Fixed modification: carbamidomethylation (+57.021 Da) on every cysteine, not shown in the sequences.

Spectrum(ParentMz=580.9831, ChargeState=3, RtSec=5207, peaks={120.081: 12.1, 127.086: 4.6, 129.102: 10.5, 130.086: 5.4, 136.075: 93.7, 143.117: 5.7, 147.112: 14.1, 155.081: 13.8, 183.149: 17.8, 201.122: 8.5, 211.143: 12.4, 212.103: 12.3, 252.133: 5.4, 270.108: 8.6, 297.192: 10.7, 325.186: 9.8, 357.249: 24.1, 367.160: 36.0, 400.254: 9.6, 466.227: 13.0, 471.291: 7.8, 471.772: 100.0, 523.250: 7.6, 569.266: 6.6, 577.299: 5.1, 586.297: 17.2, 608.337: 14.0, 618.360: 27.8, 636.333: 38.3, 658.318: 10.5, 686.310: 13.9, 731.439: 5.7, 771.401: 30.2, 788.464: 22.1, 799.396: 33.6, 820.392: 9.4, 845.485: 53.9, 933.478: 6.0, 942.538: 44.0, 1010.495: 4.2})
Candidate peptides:
#1 LPPGDVGYPGGIFNPLK: 0.99
Intensity explained: 89%
Bonds covered: 10 of 16
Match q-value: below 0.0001
From protein: Chlorophyll a-b binding protein, chloroplastic (AXG93_1440s1100, A0A176W1W6)
Protein positions: 175-191
Protein's organism: Marchantia polymorpha
Order not shown by the fragments: L1-P2, P3-G7, P15-L16
Peak annotations: y(1) 147.112 | y(3) 357.249 | y(4) 471.291 | y(5) 618.360 | y(6) 731.439 | y(7) 788.464 | y(8) 845.485 | y(9) 942.538 | y(9)(2+) 471.772 | b(2) 211.143 | b(7) 636.333 | b(8) 799.396 | b(11) 1010.495 | y(1)-H2O 129.102 | y(1)-NH3 130.086 | a(2) 183.149 | a(7) 608.337 | a(8) 771.401 | int. PG-CO 127.086 | int. PG 155.081 | int. NP 212.103 | int. PPG 252.133 | int. PGD 270.108 | int. NPL 325.186 | int. PPGD 367.160 | int. PPGDV 466.227 | int. PPGDVG 523.250 | int. PGGIFN 586.297 | F immonium 120.081 | Y immonium 136.075

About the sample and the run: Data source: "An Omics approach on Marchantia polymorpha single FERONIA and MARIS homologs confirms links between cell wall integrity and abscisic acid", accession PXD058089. Sample species: Marchantia polymorpha. Sample conditions: run type: fraction series; material: thallus with rhizoids; pooled conditions: Tak-1, Tak-2, Mpfer-1, Mpmri-1; extract: strong cation exchange fractionation; fraction: SCX fraction 8. Digestion was done with trypsin. These are HCD spectra acquired on Q Exactive Plus.